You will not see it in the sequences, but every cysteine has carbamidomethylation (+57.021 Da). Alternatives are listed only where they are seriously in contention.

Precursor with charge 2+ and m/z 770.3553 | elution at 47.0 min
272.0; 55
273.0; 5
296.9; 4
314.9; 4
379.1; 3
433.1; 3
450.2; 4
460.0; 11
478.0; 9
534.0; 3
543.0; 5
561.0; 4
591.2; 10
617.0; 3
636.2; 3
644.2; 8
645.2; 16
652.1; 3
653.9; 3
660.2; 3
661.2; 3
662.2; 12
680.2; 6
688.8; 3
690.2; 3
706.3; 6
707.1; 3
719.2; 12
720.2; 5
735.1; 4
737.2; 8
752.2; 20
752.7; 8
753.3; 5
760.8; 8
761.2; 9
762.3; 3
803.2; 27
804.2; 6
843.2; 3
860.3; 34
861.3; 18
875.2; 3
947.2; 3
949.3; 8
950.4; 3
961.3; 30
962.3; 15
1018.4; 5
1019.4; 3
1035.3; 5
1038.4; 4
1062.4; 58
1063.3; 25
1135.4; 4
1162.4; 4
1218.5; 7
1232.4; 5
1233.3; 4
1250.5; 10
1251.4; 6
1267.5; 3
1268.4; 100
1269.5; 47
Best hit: YSAGVTTGPN(+0.98)GFDPR 99%
Calculated monoisotopic mass: 1538.7001 Da
Precursor error: -2.7 ppm
Backbone bonds with an ion: 11 of 14
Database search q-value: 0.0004
Precursor neutral mass: 1538.696 Da
Order not fixed by the main ion series: G11-D13, P14-R15
Identified fragments: 272.0 y2, 379.1 b4, 450.2 a5, 460.0 b5-H2O, 478.0 b5, 591.2 y5, 645.2 y13^2, 662.2 b7-H2O, 680.2 b7, 688.8 y14^2, 706.3 y6, 707.1 y6 isotope, 719.2 b8-H2O, 720.2 b8-H2O isotope, 737.2 b8, 761.2 prec-H2O^2, 803.2 y7, 804.2 y7 isotope, 843.2 y8-NH3, 860.3 y8, 861.3 y8 isotope, 949.3 b10, 950.4 b10 isotope, 961.3 y9, 962.3 y9 isotope, 1062.4 y10, 1063.3 y10 isotope, 1135.4 b12-H2O, 1218.5 y12, 1250.5 b13-H2O, 1268.4 b13, 1269.5 b13 isotope

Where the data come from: Material from Rhizobium cf. leguminosarum was analysed. For digestion, trypsin was used. The spectra come from LTQ Orbitrap Elite, and fragmentation was by CID. Low-resolution MS/MS; allow 0.5 m/z on fragment masses.